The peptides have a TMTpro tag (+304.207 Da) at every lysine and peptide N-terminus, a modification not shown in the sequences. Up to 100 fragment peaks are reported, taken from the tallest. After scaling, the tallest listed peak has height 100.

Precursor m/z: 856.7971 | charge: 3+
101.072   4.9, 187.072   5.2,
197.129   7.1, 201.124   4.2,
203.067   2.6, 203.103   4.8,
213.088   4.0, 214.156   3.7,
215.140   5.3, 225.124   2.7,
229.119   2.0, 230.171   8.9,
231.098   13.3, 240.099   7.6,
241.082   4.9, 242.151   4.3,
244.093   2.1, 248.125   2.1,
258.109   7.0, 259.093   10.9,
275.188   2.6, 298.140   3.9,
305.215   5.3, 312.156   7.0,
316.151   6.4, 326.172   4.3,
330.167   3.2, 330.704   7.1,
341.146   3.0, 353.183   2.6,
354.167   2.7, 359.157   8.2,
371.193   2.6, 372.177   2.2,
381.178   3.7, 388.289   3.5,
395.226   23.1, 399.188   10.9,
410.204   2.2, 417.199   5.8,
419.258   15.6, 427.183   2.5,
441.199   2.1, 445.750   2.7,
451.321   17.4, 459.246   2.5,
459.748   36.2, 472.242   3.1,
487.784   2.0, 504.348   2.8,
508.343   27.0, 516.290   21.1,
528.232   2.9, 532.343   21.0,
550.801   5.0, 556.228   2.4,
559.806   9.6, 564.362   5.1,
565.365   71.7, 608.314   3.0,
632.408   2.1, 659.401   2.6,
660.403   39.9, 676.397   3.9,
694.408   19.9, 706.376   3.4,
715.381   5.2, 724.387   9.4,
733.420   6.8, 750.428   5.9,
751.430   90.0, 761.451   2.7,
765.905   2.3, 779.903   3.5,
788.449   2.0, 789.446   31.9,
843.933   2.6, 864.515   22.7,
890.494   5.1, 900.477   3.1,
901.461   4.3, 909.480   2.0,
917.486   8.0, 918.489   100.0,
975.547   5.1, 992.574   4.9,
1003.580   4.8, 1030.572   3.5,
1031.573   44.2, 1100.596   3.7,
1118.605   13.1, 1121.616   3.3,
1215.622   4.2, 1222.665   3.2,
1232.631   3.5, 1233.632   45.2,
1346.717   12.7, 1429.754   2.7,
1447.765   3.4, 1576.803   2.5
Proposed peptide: NLQEEISDLTEQLGEGGK (0.99)
Modifications: only the fixed ones
Chemical formula: C97[13C]14H184N24[15N]4O40
Calculated mass: 2567.3576 Da
Mass error: +4.6 ppm
Bonds covered: 17 of 17
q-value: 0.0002
From protein: Myosin-6 (Myh6, Q02566)
Taxon: Mus musculus
Interpreted peaks: b5 918.489, y5 751.430, y3 565.365, b8 1233.632, b6 1031.573, b3 660.403, b4 789.446, y2 508.343, y6 864.515, b2 532.343, y4 694.408, y1 451.321, b1 419.258, int(TE) 231.098, b7 1118.605, b9 1346.717, int(EE) 259.093, int(TEQ) 359.157, int(QE-18) 240.099, int(LT-18) 197.129, int(EIS-18) 312.156, int(QE) 258.109, y5-18 733.420, int(ISD) 316.151, int(SDLT) 417.199, int(LT) 215.140, tag ion 305.215, int(GE) 187.072, y7-17 975.547, a5 890.494, y7 992.574, int(EE-18) 241.082, Q immonium 101.072, a6 1003.580, int(TE-28) 203.103, int(LQ) 242.151, b5-17 901.461, int(IS) 201.124, b8-18 1215.622, int(TE-18) 213.088, y4-18 676.397, int(ISD-18) 298.140, int(LQ-28) 214.156, b7-18 1100.596, b10 1447.765, y8 1121.616, y9 1222.665, int(EIS) 330.167, int(LTEQ) 472.242, b5-18 900.477, int(TEQ-18) 341.146, a2 504.348, int(EEI-18) 354.167, a4 761.451, b10-18 1429.754, int(LQE-18) 353.183, int(LQE) 371.193, int(SD) 203.067, b11 1576.803, int(EEI) 372.177, a3 632.408, int(GEG) 244.093, y7-18^2+ 487.784, int(DL) 229.119

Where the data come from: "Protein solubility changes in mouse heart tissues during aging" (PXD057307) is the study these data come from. Organism: Mus musculus. The sample: material: heart tissue; fraction: 31. Protein cleavage by trypsin. Spectra from Q Exactive HF, fragmentation method HCD.